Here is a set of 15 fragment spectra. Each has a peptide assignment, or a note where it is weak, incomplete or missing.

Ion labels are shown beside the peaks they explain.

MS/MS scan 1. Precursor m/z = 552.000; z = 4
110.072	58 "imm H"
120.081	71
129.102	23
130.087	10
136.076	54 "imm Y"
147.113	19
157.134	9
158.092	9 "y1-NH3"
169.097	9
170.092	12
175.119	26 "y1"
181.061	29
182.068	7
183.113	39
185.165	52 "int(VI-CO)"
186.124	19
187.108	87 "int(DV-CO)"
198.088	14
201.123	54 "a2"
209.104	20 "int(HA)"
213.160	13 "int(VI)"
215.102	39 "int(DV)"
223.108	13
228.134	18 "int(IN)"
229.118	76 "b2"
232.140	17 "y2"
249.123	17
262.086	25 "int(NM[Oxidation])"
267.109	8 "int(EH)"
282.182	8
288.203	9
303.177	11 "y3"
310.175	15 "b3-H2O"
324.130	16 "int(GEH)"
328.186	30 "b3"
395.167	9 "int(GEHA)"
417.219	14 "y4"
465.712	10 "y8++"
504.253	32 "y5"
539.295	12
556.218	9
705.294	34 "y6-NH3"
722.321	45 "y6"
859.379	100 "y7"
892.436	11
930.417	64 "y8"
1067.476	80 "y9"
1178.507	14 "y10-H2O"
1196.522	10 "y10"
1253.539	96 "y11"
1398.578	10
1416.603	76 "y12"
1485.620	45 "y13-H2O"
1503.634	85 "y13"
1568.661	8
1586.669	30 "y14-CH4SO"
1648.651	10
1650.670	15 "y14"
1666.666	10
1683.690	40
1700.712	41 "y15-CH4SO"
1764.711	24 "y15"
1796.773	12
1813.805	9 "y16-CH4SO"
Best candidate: IDVINM[Oxidation]SYGEHAHW[Dioxidation]SNAGR (prob. 0.90)

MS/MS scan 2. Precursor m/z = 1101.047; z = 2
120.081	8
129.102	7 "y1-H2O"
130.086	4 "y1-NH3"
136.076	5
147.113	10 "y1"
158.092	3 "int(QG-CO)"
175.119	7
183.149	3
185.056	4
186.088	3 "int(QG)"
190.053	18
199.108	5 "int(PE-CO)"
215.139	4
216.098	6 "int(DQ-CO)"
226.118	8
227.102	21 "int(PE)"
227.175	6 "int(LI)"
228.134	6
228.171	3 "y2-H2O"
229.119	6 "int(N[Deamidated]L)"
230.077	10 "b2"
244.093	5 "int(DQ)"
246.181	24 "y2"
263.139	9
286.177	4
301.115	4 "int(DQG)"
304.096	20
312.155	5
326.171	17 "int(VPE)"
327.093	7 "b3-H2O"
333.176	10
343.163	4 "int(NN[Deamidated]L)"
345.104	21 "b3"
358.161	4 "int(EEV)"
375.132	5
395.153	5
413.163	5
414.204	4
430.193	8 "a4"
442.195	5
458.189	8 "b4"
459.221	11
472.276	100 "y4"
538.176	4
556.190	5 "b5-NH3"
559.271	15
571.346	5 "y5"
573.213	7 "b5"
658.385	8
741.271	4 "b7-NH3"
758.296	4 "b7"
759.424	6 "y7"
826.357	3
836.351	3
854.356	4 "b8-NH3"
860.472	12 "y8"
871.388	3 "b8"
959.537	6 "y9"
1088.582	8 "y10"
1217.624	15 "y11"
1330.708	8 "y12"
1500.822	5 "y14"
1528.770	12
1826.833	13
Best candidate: DNN[Deamidated]LDQGLIEEVTTSVPEVK (prob. 0.95) or DN[Deamidated]NLDQGLIEEVTTSVPEVK (prob. 0.05)

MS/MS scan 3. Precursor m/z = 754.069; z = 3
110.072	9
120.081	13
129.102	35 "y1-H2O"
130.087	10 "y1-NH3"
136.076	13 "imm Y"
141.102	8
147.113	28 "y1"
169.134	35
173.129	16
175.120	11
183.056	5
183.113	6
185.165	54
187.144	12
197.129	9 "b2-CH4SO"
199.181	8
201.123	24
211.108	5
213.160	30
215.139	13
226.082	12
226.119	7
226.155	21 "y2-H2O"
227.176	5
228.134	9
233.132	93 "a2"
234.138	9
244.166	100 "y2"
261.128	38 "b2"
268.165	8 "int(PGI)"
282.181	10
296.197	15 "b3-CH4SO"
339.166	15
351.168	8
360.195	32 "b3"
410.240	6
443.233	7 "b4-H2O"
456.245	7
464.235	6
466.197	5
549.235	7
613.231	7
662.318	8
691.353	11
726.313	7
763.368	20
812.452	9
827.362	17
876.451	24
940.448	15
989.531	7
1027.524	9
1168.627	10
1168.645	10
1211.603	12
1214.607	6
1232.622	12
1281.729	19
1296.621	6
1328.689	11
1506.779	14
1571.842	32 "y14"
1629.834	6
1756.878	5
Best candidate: M[Oxidation]IVTVEPGIYIRPDDTTVPK (prob. 0.90)

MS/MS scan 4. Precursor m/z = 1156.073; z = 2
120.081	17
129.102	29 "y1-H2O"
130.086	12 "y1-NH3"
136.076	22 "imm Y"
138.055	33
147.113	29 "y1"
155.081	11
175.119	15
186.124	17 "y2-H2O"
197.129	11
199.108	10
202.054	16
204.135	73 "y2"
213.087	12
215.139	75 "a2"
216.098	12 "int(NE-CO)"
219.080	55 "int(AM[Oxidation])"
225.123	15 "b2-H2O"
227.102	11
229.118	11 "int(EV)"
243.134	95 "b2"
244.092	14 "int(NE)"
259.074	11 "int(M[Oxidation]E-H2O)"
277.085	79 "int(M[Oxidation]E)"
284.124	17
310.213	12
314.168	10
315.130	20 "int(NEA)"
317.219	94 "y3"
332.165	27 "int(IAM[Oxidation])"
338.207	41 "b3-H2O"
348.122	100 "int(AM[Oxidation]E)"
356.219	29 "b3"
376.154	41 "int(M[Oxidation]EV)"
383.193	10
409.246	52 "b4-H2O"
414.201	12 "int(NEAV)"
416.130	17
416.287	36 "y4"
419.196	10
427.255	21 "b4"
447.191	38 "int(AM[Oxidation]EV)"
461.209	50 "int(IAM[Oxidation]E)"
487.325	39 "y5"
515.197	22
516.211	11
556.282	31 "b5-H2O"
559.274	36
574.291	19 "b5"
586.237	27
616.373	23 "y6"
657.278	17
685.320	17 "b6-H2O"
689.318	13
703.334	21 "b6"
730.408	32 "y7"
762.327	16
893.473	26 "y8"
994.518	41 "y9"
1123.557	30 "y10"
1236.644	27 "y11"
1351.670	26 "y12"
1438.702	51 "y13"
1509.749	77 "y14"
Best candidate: EIIAM[Oxidation]EVASDLETYNEAVLGK (prob. 0.90)

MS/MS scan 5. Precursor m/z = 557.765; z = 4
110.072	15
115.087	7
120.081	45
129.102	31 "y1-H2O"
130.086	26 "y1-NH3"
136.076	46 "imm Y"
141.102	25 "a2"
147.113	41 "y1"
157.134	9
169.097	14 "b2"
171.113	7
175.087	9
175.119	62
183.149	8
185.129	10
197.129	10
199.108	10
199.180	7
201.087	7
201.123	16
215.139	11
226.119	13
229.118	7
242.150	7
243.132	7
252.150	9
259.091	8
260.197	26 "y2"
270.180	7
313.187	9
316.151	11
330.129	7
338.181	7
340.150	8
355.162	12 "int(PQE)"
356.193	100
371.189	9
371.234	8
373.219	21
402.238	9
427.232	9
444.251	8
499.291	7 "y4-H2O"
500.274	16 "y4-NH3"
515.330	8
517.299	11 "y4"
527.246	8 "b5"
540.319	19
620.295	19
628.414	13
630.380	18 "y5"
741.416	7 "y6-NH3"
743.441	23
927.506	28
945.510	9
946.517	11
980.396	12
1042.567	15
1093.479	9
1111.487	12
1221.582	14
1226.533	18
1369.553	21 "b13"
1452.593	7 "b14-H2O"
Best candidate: APQETYADIGGLDTQIQEIK with a calcium ion in place of two protons (+37.947 Da); the site is not settled (prob. 0.40)

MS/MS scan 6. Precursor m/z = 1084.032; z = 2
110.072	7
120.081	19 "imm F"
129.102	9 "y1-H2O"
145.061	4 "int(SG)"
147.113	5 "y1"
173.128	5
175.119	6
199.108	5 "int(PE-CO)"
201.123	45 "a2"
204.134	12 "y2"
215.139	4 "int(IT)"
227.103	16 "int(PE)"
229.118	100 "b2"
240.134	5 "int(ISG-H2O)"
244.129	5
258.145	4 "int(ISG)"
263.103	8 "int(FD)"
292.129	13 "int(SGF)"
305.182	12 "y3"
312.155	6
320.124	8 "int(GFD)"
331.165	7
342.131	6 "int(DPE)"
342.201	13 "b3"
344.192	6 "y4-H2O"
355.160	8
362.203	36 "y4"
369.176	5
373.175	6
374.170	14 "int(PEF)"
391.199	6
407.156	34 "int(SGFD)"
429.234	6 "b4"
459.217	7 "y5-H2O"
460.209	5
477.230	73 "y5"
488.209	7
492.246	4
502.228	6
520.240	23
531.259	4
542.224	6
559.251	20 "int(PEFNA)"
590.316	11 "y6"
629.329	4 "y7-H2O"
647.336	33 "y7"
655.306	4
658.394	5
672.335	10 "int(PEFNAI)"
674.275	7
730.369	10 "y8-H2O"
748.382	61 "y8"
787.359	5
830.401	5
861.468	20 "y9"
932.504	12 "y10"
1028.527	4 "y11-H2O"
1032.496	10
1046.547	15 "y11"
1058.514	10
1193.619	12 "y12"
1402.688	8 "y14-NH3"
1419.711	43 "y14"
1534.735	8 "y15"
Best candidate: VEISGFDPEFNAITGLN[Deamidated]GTGK (prob. 0.99)

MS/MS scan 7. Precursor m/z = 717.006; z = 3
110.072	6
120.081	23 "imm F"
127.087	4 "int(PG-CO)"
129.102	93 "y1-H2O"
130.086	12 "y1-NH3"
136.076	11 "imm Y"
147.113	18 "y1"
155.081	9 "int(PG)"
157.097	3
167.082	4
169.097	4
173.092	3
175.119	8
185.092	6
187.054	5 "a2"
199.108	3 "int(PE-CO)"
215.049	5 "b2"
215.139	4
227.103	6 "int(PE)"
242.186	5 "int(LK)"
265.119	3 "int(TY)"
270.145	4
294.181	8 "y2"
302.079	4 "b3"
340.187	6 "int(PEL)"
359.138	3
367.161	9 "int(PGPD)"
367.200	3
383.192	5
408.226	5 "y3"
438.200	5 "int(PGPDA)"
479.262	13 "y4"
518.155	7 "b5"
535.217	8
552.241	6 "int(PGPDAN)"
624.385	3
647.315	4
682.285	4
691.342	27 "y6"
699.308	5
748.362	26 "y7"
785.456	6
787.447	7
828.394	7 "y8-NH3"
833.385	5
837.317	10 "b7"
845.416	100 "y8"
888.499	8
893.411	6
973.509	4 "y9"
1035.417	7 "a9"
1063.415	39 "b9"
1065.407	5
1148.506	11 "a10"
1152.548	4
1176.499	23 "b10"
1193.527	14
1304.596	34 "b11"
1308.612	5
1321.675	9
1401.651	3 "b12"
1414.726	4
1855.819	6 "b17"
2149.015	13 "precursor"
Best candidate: C[Pyro-carbamidomethyl]ASDTYRPELKPGPDANFK (prob. 0.75)

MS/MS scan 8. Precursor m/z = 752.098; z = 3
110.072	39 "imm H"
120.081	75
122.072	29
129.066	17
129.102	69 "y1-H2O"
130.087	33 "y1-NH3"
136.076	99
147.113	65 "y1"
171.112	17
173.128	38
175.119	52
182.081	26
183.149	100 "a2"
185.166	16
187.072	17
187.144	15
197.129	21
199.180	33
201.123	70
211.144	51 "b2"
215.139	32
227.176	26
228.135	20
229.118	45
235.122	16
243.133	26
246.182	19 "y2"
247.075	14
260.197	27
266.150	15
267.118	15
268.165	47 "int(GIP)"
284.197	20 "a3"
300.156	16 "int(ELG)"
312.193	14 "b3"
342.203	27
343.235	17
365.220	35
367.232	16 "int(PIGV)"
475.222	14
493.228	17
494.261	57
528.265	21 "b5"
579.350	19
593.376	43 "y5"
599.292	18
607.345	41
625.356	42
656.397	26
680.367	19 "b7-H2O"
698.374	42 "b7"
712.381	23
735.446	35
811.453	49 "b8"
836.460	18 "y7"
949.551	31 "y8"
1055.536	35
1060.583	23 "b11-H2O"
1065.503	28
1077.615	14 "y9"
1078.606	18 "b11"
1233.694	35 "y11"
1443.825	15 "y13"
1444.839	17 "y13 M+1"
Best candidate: PLTSELGIPIGVQLENPHIVK (prob. 0.99)

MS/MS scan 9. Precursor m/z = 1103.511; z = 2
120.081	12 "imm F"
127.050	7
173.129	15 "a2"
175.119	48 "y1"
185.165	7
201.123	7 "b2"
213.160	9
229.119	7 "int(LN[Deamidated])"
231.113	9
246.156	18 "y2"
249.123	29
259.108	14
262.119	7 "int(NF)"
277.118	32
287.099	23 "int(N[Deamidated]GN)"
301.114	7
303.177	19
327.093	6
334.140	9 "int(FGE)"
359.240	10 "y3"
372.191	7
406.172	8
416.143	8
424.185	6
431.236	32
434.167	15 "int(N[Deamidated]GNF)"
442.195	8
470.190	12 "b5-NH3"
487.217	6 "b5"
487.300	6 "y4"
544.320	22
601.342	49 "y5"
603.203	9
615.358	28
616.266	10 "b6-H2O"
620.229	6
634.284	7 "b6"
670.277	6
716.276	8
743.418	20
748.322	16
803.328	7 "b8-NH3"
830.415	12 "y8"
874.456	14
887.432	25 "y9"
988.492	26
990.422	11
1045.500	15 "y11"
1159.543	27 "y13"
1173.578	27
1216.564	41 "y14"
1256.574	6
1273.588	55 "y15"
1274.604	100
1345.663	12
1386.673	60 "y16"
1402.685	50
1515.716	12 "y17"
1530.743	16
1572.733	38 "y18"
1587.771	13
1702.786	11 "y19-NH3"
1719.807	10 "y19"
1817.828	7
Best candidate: SLN[Deamidated]GNFGELGGGGGTGGGDNQLAR (prob. 0.80) or SLNGN[Deamidated]FGELGGGGGTGGGDNQLAR (prob. 0.20)

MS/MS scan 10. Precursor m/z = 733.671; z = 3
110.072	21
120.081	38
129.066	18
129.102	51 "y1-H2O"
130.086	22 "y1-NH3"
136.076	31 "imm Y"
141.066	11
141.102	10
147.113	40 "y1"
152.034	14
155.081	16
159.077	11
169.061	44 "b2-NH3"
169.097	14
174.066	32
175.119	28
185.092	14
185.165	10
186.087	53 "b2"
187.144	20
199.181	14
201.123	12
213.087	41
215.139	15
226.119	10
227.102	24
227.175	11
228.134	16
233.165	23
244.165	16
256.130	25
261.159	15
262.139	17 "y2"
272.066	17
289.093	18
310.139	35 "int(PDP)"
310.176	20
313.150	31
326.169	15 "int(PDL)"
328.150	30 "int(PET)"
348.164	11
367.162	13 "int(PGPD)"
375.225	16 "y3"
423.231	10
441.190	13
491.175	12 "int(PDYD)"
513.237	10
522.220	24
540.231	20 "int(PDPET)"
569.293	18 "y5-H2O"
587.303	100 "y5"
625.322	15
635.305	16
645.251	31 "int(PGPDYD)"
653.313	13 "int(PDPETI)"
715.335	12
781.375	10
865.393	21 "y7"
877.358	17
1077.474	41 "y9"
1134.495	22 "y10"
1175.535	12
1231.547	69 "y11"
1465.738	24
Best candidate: GQPDPETIQPGPDYDPDLDK as its M+2 isotope (prob. 0.90)

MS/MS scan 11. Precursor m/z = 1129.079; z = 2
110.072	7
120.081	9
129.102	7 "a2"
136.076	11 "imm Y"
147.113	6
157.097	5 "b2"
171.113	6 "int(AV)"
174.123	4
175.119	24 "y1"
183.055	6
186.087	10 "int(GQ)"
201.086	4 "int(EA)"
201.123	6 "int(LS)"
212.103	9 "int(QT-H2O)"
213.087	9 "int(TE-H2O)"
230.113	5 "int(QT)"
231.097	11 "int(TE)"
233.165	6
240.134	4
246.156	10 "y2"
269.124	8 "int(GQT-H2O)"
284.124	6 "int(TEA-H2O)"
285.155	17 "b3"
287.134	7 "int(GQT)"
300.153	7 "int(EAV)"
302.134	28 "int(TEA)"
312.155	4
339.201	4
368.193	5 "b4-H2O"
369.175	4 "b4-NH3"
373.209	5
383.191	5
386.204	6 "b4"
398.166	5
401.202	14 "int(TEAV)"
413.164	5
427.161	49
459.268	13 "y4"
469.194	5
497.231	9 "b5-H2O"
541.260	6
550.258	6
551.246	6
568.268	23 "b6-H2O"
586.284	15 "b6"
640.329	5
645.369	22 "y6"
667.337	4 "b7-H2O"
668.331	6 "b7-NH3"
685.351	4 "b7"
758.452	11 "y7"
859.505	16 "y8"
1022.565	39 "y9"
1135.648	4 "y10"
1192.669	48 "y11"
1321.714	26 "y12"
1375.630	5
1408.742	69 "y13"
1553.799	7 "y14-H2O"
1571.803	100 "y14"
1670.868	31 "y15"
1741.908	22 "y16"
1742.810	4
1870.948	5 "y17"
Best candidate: VGQTEAVYSEGIYTLSVNVAR as its M+1 isotope (prob. 0.99)

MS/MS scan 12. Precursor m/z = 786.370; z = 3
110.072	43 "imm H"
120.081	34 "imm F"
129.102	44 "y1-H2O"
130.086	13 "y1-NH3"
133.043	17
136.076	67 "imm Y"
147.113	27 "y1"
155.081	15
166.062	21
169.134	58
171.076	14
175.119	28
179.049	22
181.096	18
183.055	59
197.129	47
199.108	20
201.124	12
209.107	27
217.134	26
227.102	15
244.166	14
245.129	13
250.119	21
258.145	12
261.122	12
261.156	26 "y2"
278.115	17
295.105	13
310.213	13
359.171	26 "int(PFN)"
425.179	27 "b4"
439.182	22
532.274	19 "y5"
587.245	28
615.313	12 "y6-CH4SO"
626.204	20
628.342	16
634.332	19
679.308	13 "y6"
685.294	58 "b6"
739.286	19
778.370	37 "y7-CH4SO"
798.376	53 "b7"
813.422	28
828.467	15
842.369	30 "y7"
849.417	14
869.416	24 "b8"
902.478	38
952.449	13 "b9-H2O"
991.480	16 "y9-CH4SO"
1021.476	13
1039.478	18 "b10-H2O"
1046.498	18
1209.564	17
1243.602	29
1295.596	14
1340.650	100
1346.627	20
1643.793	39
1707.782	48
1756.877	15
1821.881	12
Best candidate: AHTDPYLATSPFNVYM[Oxidation]AAENK as its M+1 isotope (prob. 0.99)

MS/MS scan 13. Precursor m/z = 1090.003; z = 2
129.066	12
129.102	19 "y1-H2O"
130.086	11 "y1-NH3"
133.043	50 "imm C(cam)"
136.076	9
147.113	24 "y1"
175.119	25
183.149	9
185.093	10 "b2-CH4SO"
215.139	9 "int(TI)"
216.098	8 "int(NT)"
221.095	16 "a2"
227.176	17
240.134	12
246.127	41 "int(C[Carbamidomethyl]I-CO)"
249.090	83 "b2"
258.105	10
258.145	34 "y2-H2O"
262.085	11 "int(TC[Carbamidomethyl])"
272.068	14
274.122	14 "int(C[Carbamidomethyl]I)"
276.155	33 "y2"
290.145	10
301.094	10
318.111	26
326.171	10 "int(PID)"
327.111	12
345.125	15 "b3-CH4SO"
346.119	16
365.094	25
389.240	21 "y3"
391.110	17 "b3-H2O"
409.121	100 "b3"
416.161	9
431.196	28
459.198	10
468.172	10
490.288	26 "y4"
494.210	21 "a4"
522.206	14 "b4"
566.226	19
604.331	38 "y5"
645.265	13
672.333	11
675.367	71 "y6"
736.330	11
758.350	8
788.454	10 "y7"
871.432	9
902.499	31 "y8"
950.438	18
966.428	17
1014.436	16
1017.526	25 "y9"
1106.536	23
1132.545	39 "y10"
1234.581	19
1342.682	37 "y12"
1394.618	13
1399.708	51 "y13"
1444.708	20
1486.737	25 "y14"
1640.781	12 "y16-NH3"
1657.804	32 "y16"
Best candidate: M[Oxidation]TC[Carbamidomethyl]IGNSGPIDDNIANTIEK (prob. 0.99)

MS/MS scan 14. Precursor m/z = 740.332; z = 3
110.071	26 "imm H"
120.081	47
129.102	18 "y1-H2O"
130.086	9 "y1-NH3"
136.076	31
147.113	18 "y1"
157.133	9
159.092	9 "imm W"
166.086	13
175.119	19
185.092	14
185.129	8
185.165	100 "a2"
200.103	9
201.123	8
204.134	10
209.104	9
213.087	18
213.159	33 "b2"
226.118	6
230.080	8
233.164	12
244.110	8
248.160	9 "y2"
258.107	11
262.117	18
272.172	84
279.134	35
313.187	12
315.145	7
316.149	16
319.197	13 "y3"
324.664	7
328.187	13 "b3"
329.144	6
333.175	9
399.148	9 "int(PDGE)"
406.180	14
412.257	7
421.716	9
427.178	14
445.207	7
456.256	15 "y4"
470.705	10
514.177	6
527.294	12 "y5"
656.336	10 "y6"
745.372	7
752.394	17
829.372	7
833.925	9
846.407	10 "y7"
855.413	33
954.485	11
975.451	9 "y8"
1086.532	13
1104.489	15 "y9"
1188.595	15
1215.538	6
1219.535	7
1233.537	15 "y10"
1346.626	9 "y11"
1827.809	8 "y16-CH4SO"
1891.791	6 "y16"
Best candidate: LVDPDGEM[Oxidation]LEEEW[Trp->Kynurenin]EAHATK (prob. 0.90)

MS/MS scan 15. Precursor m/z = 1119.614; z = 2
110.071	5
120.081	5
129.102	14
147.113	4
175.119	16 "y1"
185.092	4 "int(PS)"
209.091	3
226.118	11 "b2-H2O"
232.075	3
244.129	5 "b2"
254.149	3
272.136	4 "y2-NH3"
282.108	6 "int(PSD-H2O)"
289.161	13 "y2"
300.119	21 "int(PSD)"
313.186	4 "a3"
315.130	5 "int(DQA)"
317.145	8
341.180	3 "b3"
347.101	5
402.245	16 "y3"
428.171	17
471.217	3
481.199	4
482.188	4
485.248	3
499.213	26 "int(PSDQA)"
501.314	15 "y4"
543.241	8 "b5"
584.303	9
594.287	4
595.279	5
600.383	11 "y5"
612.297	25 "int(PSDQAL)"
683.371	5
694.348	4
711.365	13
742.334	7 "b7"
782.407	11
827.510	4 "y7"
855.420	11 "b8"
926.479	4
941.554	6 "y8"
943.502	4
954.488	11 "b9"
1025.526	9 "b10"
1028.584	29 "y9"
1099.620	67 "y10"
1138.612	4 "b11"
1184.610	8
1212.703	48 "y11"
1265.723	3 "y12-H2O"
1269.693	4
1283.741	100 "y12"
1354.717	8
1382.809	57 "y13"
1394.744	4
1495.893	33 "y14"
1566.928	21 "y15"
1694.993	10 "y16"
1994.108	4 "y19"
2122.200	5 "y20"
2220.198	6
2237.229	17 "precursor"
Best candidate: DKPSDQALVAIASNNIVVINR as its M+1 isotope (prob. 0.99)

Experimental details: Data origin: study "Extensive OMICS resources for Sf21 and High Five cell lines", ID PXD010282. The study's record names Spodoptera frugiperda and Trichoplusia ni. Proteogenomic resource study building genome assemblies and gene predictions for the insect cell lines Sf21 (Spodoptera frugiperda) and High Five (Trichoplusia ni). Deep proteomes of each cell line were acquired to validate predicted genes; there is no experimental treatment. Proteins were cut into peptides with trypsin. Note that fragments of known charge are reported as if singly charged.